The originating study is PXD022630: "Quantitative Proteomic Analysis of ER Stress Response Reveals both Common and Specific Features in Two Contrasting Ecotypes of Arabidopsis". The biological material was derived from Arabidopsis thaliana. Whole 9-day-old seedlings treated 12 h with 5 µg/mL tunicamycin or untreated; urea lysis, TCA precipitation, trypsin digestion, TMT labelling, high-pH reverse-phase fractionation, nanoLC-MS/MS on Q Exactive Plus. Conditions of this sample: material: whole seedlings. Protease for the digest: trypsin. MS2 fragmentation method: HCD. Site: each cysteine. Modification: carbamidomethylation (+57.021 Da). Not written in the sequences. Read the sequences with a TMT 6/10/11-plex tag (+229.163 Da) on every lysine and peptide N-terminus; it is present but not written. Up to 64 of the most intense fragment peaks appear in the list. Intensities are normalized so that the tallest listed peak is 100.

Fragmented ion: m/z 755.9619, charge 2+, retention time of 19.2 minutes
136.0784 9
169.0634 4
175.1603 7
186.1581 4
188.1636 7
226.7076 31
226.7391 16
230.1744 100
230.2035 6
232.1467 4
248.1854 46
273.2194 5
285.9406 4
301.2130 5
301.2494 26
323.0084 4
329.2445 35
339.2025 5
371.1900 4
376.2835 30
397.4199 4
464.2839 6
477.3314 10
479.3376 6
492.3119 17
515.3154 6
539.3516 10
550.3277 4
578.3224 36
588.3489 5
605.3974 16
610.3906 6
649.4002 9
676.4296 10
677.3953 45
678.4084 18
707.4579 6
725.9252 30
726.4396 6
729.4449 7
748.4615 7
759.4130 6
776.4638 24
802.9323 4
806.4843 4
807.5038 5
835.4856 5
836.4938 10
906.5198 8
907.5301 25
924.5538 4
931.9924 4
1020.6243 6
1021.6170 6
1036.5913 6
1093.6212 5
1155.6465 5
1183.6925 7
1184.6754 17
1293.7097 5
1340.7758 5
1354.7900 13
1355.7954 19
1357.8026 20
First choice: VYITEAQTK
Estimated probability: 99%
Modified residues: only the fixed ones
Chemical formula: C63[13C]8H117N13[15N]2O20
Precursor mass error: +18.8 ppm
Matched intensity: 33%
Bonds covered: 7 of 8
Measured neutral mass: 1509.909 Da
Order taken from the database: T4-E5
Labelled peaks: 230.1744 = whole tag, 329.2445 = b1, 376.2835 = y1, 301.2494 = a1, 492.3119 = b2, 605.3974 = b3, 477.3314 = y2, 676.4296 = y4, 136.0784 = Imm-Y, 906.5198 = b6, 835.4856 = b5, 807.5038 = a5